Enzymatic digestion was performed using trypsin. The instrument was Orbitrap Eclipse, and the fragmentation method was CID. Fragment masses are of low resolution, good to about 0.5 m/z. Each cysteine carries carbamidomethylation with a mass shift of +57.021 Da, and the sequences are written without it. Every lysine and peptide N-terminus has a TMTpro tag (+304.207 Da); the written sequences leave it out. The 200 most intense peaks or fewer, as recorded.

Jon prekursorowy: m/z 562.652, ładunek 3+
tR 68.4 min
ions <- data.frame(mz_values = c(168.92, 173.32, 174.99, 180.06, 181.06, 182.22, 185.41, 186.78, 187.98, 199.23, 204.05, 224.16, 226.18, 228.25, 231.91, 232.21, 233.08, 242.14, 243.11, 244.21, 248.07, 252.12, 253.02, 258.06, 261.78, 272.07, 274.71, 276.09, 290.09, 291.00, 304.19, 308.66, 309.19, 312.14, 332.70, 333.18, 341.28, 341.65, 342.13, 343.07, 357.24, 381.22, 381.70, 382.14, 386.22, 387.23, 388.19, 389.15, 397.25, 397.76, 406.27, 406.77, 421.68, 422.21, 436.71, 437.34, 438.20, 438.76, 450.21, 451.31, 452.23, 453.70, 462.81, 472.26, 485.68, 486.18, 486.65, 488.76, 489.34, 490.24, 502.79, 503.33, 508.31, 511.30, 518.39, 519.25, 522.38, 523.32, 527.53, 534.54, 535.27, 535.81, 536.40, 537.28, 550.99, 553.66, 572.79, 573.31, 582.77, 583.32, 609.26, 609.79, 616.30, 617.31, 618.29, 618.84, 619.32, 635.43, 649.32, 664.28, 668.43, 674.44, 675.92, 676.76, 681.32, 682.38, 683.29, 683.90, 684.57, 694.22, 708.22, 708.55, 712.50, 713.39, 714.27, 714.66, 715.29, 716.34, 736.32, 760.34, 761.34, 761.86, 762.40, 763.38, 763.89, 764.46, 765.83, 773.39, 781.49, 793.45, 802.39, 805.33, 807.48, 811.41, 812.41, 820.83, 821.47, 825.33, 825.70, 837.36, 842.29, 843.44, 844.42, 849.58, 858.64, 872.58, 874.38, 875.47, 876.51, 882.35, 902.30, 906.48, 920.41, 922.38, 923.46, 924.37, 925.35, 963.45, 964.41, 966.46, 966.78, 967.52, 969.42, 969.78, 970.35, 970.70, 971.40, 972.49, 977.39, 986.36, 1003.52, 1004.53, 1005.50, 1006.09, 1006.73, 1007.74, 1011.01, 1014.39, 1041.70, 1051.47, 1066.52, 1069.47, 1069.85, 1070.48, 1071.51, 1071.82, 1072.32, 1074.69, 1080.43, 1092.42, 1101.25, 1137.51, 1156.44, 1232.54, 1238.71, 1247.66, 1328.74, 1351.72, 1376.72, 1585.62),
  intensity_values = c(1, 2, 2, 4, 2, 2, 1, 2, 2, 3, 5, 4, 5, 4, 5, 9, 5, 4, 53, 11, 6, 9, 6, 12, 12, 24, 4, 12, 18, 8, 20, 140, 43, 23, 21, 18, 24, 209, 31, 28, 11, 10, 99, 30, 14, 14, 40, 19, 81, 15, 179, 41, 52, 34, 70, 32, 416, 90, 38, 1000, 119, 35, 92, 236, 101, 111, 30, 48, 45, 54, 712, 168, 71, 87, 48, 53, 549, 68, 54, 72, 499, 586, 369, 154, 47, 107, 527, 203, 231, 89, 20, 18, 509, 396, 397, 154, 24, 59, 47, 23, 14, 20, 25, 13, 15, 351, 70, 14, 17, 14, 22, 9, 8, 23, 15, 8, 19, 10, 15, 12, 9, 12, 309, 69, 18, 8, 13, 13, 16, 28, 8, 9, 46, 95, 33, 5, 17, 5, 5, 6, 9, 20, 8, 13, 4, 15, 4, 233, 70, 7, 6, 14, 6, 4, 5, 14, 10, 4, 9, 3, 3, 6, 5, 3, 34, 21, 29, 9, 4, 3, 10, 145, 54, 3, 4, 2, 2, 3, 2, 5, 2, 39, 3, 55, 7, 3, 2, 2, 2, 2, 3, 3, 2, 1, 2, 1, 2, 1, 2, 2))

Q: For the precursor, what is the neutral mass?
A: Taking the proton mass 1.00728 off the m/z and then multiplying by 3 gives 1684.934 Da.

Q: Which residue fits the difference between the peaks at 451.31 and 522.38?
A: The step is 71.07; alanine (A) has residue mass 71.04 and matches it.

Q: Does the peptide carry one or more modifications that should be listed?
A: Negative.

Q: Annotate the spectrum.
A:
- y1 +K, 451.31
- y2 +A, 522.38
- y3 +C, 682.38
- y3++, 341.65
- y4 +E, 811.41
- y4++, 406.27
- y5++ +L, 462.81
- y6++ +L, 519.25
- b4, 649.32
- b5 +L, 762.40
- b5++, 381.70
- b6 +L, 875.47
- b6++, 438.20
- b7 +E, 1004.53
- b7++, 502.79
- b8++ +C, 582.77
- b9++ +A, 618.29
- y3-H2O, 664.28
- y4-H2O, 793.45
- y5-H2O++, 453.70
- y1 iso1, 452.23
- y2 iso1, 523.32
- y3 iso1, 683.29
- b5 iso1, 763.38
- y4 iso1, 812.41
- b6 iso1, 876.51
- b7 iso1, 1005.50

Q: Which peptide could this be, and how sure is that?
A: DATGLLECAK
P(correct): 99%
Other candidates: none close

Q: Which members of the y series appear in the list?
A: y1, y2, y3, y4, y5 and y6.